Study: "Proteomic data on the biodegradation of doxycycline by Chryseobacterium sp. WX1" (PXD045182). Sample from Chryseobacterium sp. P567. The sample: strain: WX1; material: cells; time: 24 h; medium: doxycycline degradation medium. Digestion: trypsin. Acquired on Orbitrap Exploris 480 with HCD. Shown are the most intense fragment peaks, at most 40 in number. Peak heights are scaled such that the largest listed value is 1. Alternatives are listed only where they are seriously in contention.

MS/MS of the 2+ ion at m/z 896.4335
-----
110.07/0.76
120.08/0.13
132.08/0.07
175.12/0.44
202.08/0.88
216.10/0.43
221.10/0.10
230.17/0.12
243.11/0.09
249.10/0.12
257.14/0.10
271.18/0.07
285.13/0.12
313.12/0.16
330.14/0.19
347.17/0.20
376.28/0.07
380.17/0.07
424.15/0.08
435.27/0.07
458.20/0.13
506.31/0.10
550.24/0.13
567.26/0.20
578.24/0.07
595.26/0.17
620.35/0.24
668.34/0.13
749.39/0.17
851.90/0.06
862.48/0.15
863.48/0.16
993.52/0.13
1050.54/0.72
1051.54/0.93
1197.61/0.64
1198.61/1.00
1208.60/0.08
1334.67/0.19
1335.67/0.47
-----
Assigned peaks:
mz,ion
110.07,immonium H
120.08,immonium F
175.12,y1+
216.10,b2+
243.11,internal NQ
257.14,internal HF-CO
271.18,y2-NH3+
285.13,internal HF
313.12,b3-NH3+
330.14,b3+
380.17,internal NQH
435.27,y3+
458.20,b4+
506.31,y4+
567.26,a5+
578.24,b5-NH3+
595.26,b5+
620.35,y5+
749.39,y6+
862.48,y7+
863.48,y7+ isotope
993.52,y8+
1050.54,y9+
1051.54,y9+ isotope
1197.61,y10+
1334.67,y11+
Suggested sequence: TNNQHFGMIENAFIR
Probability correct: 0.99
Theoretical neutral mass: 1790.8522 Da
Explained intensity: 65%
Bond coverage: 12 of 14
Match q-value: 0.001
Source protein: TerD family protein (EU348_05440, A0A411DJW9)
Neutral mass: 1790.852 Da
Order taken from the database: T1-N2, F13-I14